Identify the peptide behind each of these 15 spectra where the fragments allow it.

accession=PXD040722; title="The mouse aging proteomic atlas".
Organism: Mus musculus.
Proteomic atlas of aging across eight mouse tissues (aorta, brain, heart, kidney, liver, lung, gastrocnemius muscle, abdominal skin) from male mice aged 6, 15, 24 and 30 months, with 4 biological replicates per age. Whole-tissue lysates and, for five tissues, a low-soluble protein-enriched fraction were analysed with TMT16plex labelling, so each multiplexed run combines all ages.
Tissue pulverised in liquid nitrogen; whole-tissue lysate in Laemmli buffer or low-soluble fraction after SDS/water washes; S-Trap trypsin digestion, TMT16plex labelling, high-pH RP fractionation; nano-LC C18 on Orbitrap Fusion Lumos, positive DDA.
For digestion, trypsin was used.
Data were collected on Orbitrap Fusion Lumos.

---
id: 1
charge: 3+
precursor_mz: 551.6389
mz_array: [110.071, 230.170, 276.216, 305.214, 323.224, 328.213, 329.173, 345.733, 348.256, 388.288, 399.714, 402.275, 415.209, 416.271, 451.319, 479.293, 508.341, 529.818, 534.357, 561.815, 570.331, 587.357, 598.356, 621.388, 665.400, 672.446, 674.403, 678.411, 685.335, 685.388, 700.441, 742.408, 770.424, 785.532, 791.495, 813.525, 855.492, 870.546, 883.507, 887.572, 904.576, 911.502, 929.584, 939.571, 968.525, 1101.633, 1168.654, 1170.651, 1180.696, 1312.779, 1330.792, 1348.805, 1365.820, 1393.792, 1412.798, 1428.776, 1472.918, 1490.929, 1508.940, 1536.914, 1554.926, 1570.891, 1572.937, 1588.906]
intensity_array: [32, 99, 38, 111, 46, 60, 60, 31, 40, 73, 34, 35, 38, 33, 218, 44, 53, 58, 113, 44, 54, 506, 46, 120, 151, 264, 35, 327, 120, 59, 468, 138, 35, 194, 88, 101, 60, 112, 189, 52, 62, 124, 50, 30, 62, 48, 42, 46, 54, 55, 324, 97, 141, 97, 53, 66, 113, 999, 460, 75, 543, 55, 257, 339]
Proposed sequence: [+304.2071]-RGS[+79.9663]LLGSM[+15.9949]K[+304.2071]
ID confidence: very likely
Alternative assignments: none found
Chemical formula: C55[13C]14H124N15[15N]4O22PS; Precursor neutral mass: 1651.895 Da
Explained peaks:
305.214  tag ion
399.714  b(4)++
451.319  y(1)
479.293  b(7)-H3PO4++
534.357  y(2)-CH4SO
587.357  b(3)-H3PO4
598.356  y(2)
621.388  y(3)-CH4SO
678.411  y(4)-CH4SO
685.335  b(3)
685.388  y(3)
700.441  b(4)-H3PO4
742.408  y(4)
791.495  y(5)-CH4SO
813.525  b(5)-H3PO4
855.492  y(5)
870.546  b(6)-H3PO4
883.507  a(5)
904.576  y(6)-CH4SO
911.502  b(5)
968.525  b(6)

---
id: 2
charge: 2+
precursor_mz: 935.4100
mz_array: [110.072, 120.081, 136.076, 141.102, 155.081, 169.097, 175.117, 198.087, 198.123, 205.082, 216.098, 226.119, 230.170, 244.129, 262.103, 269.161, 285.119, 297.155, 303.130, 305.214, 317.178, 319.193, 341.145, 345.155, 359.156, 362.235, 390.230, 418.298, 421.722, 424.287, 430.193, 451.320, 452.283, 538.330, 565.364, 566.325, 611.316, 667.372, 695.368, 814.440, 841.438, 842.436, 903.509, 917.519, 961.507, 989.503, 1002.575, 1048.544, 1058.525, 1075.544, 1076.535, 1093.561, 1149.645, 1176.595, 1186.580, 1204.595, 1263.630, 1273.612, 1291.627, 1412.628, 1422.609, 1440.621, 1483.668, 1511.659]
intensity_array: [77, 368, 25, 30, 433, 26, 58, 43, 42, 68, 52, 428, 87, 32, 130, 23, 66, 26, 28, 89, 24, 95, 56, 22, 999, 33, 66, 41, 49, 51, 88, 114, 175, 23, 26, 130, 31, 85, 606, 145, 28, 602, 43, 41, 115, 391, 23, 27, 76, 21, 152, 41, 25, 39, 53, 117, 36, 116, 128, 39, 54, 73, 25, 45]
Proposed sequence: [+304.2071]-FNEFFSQSC[+45.9877]APGAD
ID confidence: very likely
Alternative assignments: none found
Precursor neutral mass: 1868.805 Da
Explained peaks:
120.081  imm F
141.102  int AP-CO
155.081  int PG
169.097  int AP
198.087  int SQ-H2O
205.082  y(2)
216.098  int SQ
226.119  int APG
262.103  y(3)
285.119  int SQS-H2O
297.155  int APGA
303.130  int SQS
305.214  tag ion
341.145  y(4)-H2O
359.156  y(4)
424.287  a(1)
430.193  y(5)
452.283  b(1)
538.330  a(2)
566.325  b(2)
667.372  a(3)
695.368  b(3)
814.440  a(4)
842.436  b(4)
961.507  a(5)
989.503  b(5)
1048.544  a(6)
1058.525  b(6)-H2O
1076.535  b(6)
1176.595  a(7)
1186.580  b(7)-H2O
1204.595  b(7)
1263.630  a(8)
1273.612  b(8)-H2O
1291.627  b(8)
1412.628  a(9)
1422.609  b(9)-H2O
1440.621  b(9)
1483.668  a(10)
1511.659  b(10)

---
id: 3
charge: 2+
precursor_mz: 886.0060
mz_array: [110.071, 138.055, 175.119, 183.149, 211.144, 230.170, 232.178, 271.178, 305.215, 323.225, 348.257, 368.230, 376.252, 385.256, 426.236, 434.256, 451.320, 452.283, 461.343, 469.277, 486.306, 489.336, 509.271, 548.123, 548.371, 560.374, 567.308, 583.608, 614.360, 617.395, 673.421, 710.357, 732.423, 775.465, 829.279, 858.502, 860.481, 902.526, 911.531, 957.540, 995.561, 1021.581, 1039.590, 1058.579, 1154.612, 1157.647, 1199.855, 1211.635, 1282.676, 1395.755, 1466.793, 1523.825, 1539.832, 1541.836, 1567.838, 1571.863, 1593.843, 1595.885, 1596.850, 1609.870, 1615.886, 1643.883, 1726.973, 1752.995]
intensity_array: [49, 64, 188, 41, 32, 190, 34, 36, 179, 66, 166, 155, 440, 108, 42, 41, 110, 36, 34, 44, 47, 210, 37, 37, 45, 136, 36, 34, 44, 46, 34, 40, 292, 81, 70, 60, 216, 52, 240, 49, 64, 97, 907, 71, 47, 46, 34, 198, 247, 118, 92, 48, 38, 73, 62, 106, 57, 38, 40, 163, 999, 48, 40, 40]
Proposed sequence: [+304.2071]-ALAGDQPTVQTPLR
ID confidence: near certain
Alternative assignments: none found
Chemical formula: C71[13C]7H132N20[15N]2O24; Precursor neutral mass: 1769.997 Da
Explained peaks:
175.119  y(1)
183.149  int PL-CO
211.144  int PL
271.178  y(2)-NH3
305.215  tag ion
348.257  a(1)
368.230  y(3)-NH3
376.252  b(1)
385.256  y(3)
426.236  int QPTV
461.343  a(2)
469.277  y(4)-NH3
486.306  y(4)
489.336  b(2)
560.374  b(3)
614.360  y(5)
617.395  b(4)
732.423  b(5)
860.481  b(6)
911.531  y(8)
957.540  b(7)
1021.581  y(9)-H2O
1039.590  y(9)
1058.579  b(8)
1154.612  y(10)
1157.647  b(9)
1211.635  y(11)
1282.676  y(12)
1395.755  y(13)
1466.793  b(12)-NH3

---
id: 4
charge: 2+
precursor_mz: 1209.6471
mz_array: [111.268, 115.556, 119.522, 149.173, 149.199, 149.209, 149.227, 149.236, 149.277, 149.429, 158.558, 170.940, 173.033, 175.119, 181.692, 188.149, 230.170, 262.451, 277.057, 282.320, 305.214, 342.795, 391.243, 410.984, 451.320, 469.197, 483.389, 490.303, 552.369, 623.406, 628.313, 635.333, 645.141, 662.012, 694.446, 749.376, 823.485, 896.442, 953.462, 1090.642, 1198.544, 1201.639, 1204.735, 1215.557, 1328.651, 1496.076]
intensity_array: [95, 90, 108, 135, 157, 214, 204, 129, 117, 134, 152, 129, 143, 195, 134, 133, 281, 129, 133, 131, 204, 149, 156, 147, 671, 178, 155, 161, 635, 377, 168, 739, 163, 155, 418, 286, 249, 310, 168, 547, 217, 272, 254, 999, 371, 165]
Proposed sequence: [+304.2071]-SQDNFGFDLPAVEAATK[+304.2071]
ID confidence: near certain
Alternative assignments: none found
Chemical formula: C96[13C]14H170N22[15N]4O34; Precursor neutral mass: 2417.280 Da
Explained peaks:
305.214  tag ion
451.320  y(1)
552.369  y(2)
623.406  y(3)
635.333  b(3)
694.446  y(4)
749.376  b(4)
823.485  y(5)
896.442  b(5)
953.462  b(6)
1090.642  y(8)
1198.544  b(8)-NH3
1215.557  b(8)
1328.651  b(9)

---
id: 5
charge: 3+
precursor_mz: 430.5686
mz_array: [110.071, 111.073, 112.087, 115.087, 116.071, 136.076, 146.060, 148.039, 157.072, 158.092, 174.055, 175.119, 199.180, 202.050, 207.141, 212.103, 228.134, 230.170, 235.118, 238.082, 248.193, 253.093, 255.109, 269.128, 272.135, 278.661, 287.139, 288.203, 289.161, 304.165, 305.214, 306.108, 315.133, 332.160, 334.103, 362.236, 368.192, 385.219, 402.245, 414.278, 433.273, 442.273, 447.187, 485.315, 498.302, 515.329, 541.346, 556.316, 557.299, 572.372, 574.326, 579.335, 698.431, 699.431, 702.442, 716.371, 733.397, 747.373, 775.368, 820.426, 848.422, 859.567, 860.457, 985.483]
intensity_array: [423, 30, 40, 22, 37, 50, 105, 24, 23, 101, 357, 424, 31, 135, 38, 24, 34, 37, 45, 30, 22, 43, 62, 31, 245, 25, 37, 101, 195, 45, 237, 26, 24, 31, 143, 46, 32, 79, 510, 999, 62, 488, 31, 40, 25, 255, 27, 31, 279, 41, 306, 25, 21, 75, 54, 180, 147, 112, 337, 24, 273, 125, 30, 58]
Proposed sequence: [+304.2071]-HDW[+31.9898]IINR
ID confidence: very likely
Alternative assignments: none found
Chemical formula: C51[13C]7H89N15[15N]2O16; Precursor neutral mass: 1288.684 Da
Explained peaks:
110.071  imm H
111.073  imm H isotope
112.087  imm R-NH3
158.092  y(1)-NH3
175.119  y(1)
228.134  int IN
272.135  y(2)-NH3
289.161  y(2)
304.165  int W[+31.9898]I-CO
305.214  tag ion
306.108  int DW[+31.9898]-CO
332.160  int W[+31.9898]I
334.103  int DW[+31.9898]
385.219  y(3)-NH3
402.245  y(3)
414.278  a(1)
442.273  b(1)
447.187  int DW[+31.9898]I
498.302  y(4)-NH3
515.329  y(4)
557.299  b(2)
716.371  y(5)-NH3
733.397  y(5)
747.373  a(3)
775.368  b(3)
848.422  y(6)

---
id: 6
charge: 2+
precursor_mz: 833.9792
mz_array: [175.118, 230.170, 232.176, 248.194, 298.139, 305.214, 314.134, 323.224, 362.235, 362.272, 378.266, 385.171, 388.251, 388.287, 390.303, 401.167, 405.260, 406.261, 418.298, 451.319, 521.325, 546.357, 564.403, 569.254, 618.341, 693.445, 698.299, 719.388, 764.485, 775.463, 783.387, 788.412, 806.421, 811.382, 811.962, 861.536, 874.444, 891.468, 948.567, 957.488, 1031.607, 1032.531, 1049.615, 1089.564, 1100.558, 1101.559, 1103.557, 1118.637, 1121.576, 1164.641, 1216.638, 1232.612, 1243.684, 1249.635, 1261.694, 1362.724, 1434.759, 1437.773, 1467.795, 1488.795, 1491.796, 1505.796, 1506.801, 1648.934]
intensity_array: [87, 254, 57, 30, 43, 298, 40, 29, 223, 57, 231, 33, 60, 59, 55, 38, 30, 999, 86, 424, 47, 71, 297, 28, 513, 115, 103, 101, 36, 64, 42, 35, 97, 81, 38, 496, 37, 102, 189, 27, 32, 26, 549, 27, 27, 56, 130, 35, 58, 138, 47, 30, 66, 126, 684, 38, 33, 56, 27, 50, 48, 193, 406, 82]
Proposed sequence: [+304.2071]-TPN[+0.9840]TSPAELK[+304.2071]
ID confidence: near certain
Alternative assignments: none found
Chemical formula: C61[13C]14H125N13[15N]4O24; Precursor neutral mass: 1665.944 Da
Explained peaks:
298.139  int PAE
305.214  tag ion
314.134  int PN[+0.9840]T
378.266  a(1)
385.171  int SPAE
401.167  int PN[+0.9840]TS
406.261  b(1)
451.319  y(1)
564.403  y(2)
569.254  int PN[+0.9840]TSPA
618.341  b(3)
693.445  y(3)
719.388  b(4)
764.485  y(4)
788.412  b(5)-H2O
806.421  b(5)
861.536  y(5)
948.567  y(6)
957.488  b(7)-NH3
1031.607  y(7)-H2O
1049.615  y(7)
1103.557  b(8)
1164.641  y(8)
1216.638  b(9)
1243.684  y(9)-H2O
1261.694  y(9)

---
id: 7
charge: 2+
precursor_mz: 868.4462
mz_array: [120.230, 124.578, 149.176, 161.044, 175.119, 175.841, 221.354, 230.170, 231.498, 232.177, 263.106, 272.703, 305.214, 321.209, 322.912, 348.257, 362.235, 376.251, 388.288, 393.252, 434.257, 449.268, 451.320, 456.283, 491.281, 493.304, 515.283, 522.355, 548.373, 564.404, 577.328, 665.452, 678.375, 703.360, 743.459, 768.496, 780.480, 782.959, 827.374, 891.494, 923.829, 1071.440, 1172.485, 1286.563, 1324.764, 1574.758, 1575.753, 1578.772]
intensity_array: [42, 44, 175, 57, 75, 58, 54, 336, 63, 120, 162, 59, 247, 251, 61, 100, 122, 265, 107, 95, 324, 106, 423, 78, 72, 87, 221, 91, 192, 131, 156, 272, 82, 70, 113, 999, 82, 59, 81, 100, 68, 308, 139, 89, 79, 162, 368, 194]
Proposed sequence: [+304.2071]-GSQTC[+45.9877]EDTLK[+304.2071]
ID confidence: very likely
Alternative assignments: none found
Precursor neutral mass: 1734.878 Da
Explained peaks:
305.214  tag ion
362.235  b(1)
449.268  b(2)
451.320  y(1)
564.404  y(2)
577.328  b(3)
665.452  y(3)
678.375  b(4)
780.480  y(4)
827.374  b(5)
1071.440  b(7)
1172.485  b(8)

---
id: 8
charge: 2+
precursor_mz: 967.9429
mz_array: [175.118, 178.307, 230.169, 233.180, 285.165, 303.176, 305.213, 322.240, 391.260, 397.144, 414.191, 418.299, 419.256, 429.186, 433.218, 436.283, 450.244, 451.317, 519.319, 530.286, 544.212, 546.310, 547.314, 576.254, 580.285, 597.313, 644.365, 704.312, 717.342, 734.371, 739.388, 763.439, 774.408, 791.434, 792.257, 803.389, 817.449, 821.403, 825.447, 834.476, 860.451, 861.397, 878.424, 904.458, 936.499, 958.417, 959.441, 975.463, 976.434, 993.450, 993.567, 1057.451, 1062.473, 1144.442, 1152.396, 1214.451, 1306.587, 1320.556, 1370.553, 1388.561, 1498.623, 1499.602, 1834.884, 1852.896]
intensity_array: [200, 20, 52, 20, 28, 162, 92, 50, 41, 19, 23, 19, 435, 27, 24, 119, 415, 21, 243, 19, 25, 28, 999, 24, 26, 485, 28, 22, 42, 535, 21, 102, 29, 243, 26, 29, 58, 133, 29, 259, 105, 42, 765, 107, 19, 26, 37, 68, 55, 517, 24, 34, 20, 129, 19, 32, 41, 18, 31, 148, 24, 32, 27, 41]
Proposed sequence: [+304.2071]-NQPFC[+47.9847]DGSHFFQR
ID confidence: toss-up
Alternative assignments: none found
Precursor neutral mass: 1933.871 Da
Explained peaks:
175.118  y(1)
285.165  y(2)-H2O
303.176  y(2)
305.213  tag ion
391.260  a(1)
397.144  int DGSH
419.256  b(1)
429.186  int GSHF
433.218  y(3)-NH3
450.244  y(3)
519.319  a(2)
530.286  b(2)-NH3
547.314  b(2)
580.285  y(4)-NH3
597.313  y(4)
644.365  b(3)
717.342  y(5)-NH3
734.371  y(5)
763.439  a(4)
774.408  b(4)-NH3
791.434  b(4)
803.389  y(6)-H2O
821.403  y(6)
861.397  y(7)-NH3
878.424  y(7)
993.450  y(8)
1057.451  b(6)
1144.442  y(9)
1320.556  b(9)-H2O
1370.553  y(11)-H2O
1388.561  y(11)
1498.623  y(12)-H2O
1499.602  y(12)-NH3

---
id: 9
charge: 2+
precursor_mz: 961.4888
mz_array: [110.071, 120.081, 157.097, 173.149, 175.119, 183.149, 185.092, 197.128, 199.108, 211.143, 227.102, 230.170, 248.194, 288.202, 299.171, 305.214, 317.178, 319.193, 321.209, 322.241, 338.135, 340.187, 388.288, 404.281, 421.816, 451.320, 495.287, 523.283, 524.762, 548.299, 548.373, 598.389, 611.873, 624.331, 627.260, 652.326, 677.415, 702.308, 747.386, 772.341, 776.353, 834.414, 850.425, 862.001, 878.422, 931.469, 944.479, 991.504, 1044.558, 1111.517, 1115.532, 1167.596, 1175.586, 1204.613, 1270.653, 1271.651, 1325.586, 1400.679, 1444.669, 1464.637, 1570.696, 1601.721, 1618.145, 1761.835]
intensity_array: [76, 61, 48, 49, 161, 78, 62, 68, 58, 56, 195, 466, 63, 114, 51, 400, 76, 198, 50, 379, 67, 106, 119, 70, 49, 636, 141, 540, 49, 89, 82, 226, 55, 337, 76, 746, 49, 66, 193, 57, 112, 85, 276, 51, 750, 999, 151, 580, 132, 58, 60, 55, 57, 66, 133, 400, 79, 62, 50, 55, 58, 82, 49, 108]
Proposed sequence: [+304.2071]-W[+31.9898]EPELPSC[+45.9877]FK[+304.2071]
ID confidence: toss-up
Alternative assignments: none found
Precursor neutral mass: 1920.963 Da
Explained peaks:
120.081  imm F
157.097  int PS-CO
183.149  int LP-CO
185.092  int PS
199.108  int EP-CO
211.143  int LP
227.102  int EP
305.214  tag ion
340.187  int PEL
451.320  y(1)
495.287  a(1)
523.283  b(1)
598.389  y(2)
624.331  a(2)
652.326  b(2)
747.386  y(3)
834.414  y(4)
850.425  a(4)
878.422  b(4)
931.469  y(5)
991.504  b(5)
1044.558  y(6)
1175.586  b(7)
1270.653  y(8)

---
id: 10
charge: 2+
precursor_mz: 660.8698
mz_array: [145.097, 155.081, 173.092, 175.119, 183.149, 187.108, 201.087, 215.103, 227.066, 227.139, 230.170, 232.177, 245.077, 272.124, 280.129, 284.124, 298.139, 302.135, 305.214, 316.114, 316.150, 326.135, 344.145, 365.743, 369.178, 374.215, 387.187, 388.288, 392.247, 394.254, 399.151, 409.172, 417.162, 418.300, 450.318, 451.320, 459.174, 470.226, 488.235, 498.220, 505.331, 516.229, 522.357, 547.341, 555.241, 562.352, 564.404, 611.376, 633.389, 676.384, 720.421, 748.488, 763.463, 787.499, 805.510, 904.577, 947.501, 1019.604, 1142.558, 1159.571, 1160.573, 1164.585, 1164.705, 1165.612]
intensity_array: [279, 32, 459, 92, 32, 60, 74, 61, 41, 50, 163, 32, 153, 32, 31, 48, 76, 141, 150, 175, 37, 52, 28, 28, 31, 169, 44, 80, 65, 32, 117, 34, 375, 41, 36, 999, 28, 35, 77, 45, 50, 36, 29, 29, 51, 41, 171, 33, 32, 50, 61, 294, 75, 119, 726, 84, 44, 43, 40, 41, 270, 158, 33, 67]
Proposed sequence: TAEDVGSPLK[+304.2071]
ID confidence: near certain
Alternative assignments: none found
Chemical formula: C51[13C]7H98N12[15N]2O20; Precursor neutral mass: 1319.725 Da
Explained peaks:
145.097  a(2)
155.081  b(2)-H2O
173.092  b(2)
187.108  int DV-CO
201.087  int AE
215.103  int DV
227.066  int ED-H2O
245.077  int ED
272.124  int DVG
284.124  b(3)-H2O
302.135  b(3)
305.214  tag ion
316.114  int AED
326.135  int EDV-H2O
344.145  int EDV
394.254  y(5)-H2O++
399.151  b(4)-H2O
417.162  b(4)
451.320  y(1)
488.235  a(5)
498.220  b(5)-H2O
516.229  b(5)
555.241  b(6)-H2O
564.404  y(2)
748.488  y(4)
787.499  y(5)-H2O
805.510  y(5)
904.577  y(6)
1019.604  y(7)

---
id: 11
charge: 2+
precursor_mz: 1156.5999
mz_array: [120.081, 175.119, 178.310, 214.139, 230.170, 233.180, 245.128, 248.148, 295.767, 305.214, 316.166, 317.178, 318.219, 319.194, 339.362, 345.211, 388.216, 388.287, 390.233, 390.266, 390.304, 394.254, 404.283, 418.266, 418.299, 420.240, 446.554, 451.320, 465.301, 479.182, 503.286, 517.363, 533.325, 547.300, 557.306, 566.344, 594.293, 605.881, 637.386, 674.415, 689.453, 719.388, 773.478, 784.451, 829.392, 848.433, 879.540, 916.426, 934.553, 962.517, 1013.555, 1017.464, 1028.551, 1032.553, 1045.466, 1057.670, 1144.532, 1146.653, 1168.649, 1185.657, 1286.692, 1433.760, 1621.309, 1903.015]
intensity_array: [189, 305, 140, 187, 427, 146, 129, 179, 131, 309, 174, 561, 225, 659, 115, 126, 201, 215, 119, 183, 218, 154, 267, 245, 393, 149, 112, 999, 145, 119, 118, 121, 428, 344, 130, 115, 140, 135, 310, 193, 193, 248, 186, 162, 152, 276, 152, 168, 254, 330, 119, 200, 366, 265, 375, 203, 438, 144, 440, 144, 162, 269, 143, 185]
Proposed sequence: [+304.2071]-IDC[+45.9877]FSEVPTSVFGEK[+304.2071]
ID confidence: likely
Alternative assignments: none found
Precursor neutral mass: 2311.185 Da
Explained peaks:
120.081  imm F
305.214  tag ion
390.304  a(1)
418.299  b(1)
451.320  y(1)
533.325  b(2)
637.386  y(3)
784.451  y(4)
829.392  b(4)
916.426  b(5)
1017.464  a(6)
1045.466  b(6)
1144.532  b(7)
1168.649  y(8)

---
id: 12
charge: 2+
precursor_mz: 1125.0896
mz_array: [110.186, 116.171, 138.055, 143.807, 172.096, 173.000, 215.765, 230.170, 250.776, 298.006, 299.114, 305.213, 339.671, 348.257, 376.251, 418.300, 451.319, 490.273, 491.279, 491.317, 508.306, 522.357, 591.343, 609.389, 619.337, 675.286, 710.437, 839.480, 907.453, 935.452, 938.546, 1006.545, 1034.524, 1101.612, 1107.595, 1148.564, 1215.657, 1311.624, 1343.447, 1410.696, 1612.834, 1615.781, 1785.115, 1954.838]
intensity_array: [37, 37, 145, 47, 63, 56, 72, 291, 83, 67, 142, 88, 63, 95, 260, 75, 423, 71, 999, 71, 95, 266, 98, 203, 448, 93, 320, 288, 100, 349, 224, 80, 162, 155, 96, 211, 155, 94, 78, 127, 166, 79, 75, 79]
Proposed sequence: [+304.2071]-ADQW[+15.9949]NVNYVETSAK[+304.2071]
ID confidence: likely
Alternative assignments: none found
Precursor neutral mass: 2248.165 Da
Explained peaks:
305.213  tag ion
348.257  a(1)
376.251  b(1)
451.319  y(1)
491.279  b(2)
522.357  y(2)
591.343  a(3)
609.389  y(3)
619.337  b(3)
710.437  y(4)
839.480  y(5)
907.453  a(5)
935.452  b(5)
938.546  y(6)
1034.524  b(6)
1101.612  y(7)
1148.564  b(7)
1215.657  y(8)
1311.624  b(8)
1410.696  b(9)
1612.834  y(11)-H2O

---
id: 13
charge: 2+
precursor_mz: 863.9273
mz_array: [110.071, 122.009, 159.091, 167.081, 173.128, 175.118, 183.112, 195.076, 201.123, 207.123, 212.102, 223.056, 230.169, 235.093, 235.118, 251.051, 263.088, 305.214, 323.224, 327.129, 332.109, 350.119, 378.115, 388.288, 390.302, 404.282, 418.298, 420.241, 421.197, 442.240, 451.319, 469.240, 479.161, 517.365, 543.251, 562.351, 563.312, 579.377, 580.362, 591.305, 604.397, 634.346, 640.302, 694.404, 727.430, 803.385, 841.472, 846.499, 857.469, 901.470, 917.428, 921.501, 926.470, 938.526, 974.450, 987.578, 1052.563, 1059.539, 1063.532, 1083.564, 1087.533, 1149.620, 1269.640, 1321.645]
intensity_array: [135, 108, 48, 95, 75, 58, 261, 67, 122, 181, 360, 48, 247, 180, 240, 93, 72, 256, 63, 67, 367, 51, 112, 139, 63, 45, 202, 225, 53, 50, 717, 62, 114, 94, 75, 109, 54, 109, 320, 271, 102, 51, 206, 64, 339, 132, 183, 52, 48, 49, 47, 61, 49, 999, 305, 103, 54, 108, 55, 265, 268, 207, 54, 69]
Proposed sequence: VTC[+45.9877]IDPNPNFEK[+304.2071]
ID confidence: very likely
Alternative assignments: none found
Precursor neutral mass: 1725.840 Da
Explained peaks:
173.128  a(2)
183.112  b(2)-H2O
201.123  b(2)
305.214  tag ion
327.129  int DPN
332.109  b(3)-H2O
350.119  b(3)
378.115  int C[+45.9877]ID
451.319  y(1)
479.161  int TC[+45.9877]ID
562.351  y(2)-H2O
580.362  y(2)
727.430  y(3)
841.472  y(4)
921.501  y(5)-NH3
938.526  y(5)
1052.563  y(6)
1149.620  y(7)

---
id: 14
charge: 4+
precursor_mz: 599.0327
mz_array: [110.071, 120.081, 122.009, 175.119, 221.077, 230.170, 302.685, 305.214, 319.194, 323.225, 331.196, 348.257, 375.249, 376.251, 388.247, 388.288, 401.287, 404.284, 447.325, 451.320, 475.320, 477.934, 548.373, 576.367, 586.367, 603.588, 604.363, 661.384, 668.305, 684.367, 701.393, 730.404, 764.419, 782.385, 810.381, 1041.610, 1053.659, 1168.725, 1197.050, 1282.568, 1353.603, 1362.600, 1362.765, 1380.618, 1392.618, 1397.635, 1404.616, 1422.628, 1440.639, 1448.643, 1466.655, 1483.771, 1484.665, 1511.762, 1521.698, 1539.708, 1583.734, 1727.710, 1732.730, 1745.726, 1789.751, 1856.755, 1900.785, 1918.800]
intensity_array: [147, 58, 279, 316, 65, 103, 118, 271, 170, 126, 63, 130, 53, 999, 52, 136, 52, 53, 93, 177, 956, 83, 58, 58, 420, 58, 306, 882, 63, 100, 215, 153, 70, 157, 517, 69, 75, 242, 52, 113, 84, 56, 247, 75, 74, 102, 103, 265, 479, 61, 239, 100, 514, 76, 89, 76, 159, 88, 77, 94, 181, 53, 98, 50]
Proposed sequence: [+304.2071]-AVEGC[+45.9877]VSASQAATEDGQLLR with a calcium ion in place of two protons (+37.947 Da); the site is not settled
ID confidence: toss-up
Alternative assignments: none found
Precursor neutral mass: 2392.102 Da
Explained peaks:
175.119  y(1)
305.214  tag ion
348.257  a(1)
376.251  b(1)
401.287  y(3)
447.325  a(2)
475.320  b(2)
576.367  a(3)
586.367  y(5)
604.363  b(3)
661.384  b(4)
684.367  y(6)-NH3
701.393  y(6)
782.385  a(5)
810.381  b(5)
1197.050  precursor++
1380.618  y(13)-NH3
1397.635  y(13)
1466.655  y(14)-H2O
1484.665  y(14)
1583.734  y(15)
1732.730  y(16)
1789.751  y(17)
1900.785  y(18)-H2O
1918.800  y(18)

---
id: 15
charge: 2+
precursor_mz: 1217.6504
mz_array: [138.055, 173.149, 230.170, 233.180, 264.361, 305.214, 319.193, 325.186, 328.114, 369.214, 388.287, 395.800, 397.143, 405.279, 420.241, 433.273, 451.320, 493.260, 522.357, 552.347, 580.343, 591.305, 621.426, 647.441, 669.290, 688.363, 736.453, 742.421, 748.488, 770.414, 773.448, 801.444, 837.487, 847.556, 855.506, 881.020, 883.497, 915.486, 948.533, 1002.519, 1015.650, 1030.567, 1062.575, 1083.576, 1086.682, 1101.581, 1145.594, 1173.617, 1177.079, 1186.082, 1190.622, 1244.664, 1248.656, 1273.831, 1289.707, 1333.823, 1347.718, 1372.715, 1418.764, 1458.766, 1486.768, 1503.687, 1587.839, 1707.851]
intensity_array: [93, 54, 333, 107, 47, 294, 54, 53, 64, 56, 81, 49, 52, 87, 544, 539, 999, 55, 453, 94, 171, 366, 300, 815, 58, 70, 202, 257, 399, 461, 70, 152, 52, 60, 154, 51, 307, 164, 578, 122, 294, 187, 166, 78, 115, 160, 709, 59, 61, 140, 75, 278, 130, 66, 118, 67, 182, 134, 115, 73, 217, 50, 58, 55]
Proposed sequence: [+304.2071]-QFW[+3.9949]IFDVQNPDDVAK[+304.2071]
ID confidence: very likely
Alternative assignments: none found
Chemical formula: C100[13C]14H170N22[15N]4O32; Precursor neutral mass: 2433.286 Da
Explained peaks:
305.214  tag ion
328.114  int PDD
405.279  a(1)
433.273  b(1)
451.320  y(1)
522.357  y(2)
552.347  a(2)
580.343  b(2)
621.426  y(3)
736.453  y(4)
742.421  a(3)
770.414  b(3)
855.506  a(4)
883.497  b(4)
948.533  y(6)
1030.567  b(5)
1062.575  y(7)
1145.594  b(6)
1173.617  y(8)-NH3
1244.664  b(7)
1289.707  y(9)
1372.715  b(8)
1458.766  a(9)
1486.768  b(9)